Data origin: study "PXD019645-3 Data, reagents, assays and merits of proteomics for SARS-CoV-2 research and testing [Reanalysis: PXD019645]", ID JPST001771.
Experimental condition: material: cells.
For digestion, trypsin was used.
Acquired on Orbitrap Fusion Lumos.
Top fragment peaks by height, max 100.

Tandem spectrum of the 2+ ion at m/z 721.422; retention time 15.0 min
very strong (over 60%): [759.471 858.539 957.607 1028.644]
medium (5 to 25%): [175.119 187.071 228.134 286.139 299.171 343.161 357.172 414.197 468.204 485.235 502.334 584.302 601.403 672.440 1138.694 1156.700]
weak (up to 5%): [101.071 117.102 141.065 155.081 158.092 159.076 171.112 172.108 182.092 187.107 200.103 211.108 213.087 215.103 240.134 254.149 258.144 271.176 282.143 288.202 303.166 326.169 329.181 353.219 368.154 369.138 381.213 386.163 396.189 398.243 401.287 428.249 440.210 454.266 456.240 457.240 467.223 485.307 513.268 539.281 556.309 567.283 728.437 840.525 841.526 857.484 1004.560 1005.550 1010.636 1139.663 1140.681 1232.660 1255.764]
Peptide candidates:
- ADVQAVVSAVTLLR (very high, 99%)
Chemical formula: C63H112N18O20
Cleavages seen: 12 of 13
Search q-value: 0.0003
Observed mass: 1440.829 Da
Assignments: 101.071 is imm. Q, 158.092 is y1-NH3, 159.076 is a2, 171.112 is int(AV), 172.108 is int(QA-CO), 175.119 is y1, 187.071 is b2, 187.107 is int(VS), 200.103 is int(QA), 215.103 is int(DV), 228.134 is int(VQ), 258.144 is a3, 271.176 is y2-NH3, 286.139 is b3, 288.202 is y2, 299.171 is int(VQA), 343.161 is int(DVQ), 396.189 is b4-H2O, 401.287 is y3, 414.197 is b4, 457.240 is a5, 467.223 is b5-H2O, 468.204 is b5-NH3, 485.235 is b5, 485.307 is y4-NH3, 502.334 is y4, 556.309 is a6, 584.302 is b6, 601.403 is y5, 672.440 is y6, 759.471 is y7, 840.525 is y8-H2O, 858.539 is y8, 957.607 is y9, 1010.636 is y10-H2O, 1028.644 is y10, 1138.694 is y11-H2O, 1156.700 is y11, 1255.764 is y12